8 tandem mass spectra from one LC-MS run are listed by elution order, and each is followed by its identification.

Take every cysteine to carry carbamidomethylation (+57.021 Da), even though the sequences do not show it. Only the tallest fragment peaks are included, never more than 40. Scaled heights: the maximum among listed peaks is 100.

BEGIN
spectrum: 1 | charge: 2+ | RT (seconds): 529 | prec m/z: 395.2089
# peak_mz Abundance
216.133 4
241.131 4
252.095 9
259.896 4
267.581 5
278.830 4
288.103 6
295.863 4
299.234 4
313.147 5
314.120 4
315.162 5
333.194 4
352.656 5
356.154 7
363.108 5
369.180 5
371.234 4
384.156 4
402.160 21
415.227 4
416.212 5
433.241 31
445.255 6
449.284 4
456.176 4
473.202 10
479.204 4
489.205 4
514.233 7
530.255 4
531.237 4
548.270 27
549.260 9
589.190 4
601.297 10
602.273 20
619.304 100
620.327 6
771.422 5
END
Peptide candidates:
- AVADTNAK (very likely)
Mods: none
Error: +0.5 ppm
Explained peaks:
y3-NH3: 315.162
internal ADTN: 402.160
y4-H2O: 415.227
y4-NH3: 416.212
y4: 433.241
y5-H2O: 530.255
y5-NH3: 531.237
y5: 548.270
y6-H2O: 601.297
y6-NH3: 602.273
y6: 619.304

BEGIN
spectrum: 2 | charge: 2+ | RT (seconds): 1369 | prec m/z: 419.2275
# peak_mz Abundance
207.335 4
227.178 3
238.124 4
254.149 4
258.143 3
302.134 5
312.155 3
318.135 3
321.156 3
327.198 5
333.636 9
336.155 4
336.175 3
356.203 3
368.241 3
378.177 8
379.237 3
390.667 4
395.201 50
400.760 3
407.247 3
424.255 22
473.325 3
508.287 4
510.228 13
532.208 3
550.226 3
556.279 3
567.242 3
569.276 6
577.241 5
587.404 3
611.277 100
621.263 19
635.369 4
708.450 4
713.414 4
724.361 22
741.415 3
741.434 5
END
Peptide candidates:
- LITDYGR (very likely)
Mods: none
Error: +1.5 ppm
Explained peaks:
b2: 227.178
y3-NH3: 378.177
y3: 395.201
y4: 510.228
y5: 611.277
y6: 724.361

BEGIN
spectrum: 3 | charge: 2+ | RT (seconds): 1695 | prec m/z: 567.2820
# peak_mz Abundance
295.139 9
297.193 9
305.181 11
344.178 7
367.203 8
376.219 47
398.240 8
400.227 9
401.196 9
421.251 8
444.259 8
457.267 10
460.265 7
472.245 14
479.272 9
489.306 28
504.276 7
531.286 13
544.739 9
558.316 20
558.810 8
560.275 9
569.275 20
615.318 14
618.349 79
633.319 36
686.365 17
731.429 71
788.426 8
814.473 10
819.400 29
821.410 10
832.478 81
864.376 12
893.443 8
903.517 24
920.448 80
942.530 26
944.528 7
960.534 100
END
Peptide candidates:
- NVTWEETVR (near certain)
Mods: none
Error: -1.6 ppm
Explained peaks:
y6-H2O++: 401.196
y4: 504.276
y5-H2O: 615.318
y5: 633.319
y6: 819.400
y7: 920.448

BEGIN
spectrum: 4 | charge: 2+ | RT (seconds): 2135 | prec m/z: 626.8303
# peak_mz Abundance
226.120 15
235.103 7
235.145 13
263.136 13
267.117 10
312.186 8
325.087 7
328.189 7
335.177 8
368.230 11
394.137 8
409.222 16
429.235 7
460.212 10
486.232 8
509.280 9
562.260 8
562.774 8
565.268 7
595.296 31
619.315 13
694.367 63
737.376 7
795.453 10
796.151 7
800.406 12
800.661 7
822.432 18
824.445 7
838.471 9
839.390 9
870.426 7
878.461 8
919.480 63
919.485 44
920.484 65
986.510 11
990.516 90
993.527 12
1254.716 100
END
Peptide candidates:
- YVAPQVWAYR (near certain)
Mods: none
Error: +4.8 ppm
Explained peaks:
a2: 235.145
b2: 263.136
y3: 409.222
y4: 595.296
y5: 694.367
y6: 822.432
y7: 919.480
y7 13C: 920.484
y8: 990.516

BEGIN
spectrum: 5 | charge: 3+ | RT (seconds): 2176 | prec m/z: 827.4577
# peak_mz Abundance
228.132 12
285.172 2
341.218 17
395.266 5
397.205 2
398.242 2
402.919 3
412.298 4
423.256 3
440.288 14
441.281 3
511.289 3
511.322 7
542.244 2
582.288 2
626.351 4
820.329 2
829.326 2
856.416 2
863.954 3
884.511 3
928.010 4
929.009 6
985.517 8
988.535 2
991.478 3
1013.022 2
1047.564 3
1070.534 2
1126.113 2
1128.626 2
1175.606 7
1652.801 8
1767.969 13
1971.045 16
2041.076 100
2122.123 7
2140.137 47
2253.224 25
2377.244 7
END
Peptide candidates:
- LNLVADSPELLEAKPEHIQVHK (very likely)
Mods: none
Error: +3.1 ppm
Explained peaks:
b2: 228.132
b3: 341.218
internal NLVA: 398.242
b4-NH3: 423.256
b4: 440.288
y4: 511.289
b5: 511.322
b6: 626.351
y16++: 928.010
b17++: 929.009
b18++: 985.517
y21-NH3++: 1175.606
y15: 1767.969
y18: 2041.076
y19-H2O: 2122.123
y19: 2140.137
y20: 2253.224

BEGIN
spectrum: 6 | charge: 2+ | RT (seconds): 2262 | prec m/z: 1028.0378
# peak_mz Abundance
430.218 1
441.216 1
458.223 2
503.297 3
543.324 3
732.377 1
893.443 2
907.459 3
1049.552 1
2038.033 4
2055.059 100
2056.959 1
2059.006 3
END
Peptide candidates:
- IQSEIANHLAFVNDSLAGR (very likely)
Mods: none
Error: +3.2 ppm
Explained peaks:
b4: 458.223
y5: 503.297
y7: 732.377
b8: 893.443
y17++: 907.459
y10: 1049.552
p: 2055.059

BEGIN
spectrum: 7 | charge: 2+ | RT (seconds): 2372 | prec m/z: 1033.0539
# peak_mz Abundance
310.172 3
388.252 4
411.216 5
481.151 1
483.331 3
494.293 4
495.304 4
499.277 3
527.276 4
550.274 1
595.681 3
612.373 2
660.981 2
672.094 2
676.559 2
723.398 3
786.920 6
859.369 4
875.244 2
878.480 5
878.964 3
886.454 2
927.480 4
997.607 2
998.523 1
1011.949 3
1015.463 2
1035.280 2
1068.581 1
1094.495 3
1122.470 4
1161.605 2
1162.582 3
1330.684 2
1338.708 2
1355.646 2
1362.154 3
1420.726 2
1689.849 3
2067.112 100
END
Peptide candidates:
- VISAQLDRDYPALEALYK (very likely)
Mods: none
Error: +2.0 ppm
Explained peaks:
y2: 310.172
y4: 494.293
b6: 612.373
b16++: 878.480
b9: 998.523
b10: 1161.605
y11: 1338.708

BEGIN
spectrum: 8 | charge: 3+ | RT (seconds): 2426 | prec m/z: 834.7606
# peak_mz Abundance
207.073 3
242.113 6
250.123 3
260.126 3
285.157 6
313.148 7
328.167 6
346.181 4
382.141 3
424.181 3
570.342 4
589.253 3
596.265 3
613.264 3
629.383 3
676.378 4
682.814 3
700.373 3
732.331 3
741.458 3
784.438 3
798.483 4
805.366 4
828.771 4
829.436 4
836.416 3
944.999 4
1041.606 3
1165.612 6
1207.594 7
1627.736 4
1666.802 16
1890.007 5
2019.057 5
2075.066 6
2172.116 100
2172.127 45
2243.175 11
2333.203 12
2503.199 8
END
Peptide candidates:
- TASAPGEYSAADIEVLEGLEPVRK (very likely)
Mods: none
Error: -2.0 ppm
Explained peaks:
b3-H2O: 242.113
b3: 260.126
b4-H2O: 313.148
y10++: 570.342
b7-H2O: 596.265
y6: 741.458
y14++: 784.438
y7: 798.483
p-H2O+++: 828.771
y17++: 944.999
y22++: 1165.612
y19: 2075.066
y20: 2172.116
y21: 2243.175

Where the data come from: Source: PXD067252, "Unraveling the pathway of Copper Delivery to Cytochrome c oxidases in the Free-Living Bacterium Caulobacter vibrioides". Organism: Caulobacter vibrioides NA1000. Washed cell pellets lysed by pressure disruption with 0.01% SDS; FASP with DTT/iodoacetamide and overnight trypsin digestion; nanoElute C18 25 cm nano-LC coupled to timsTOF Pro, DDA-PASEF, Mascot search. The protein sample was treated with trypsin for digestion. Instrument | timsTOF Pro.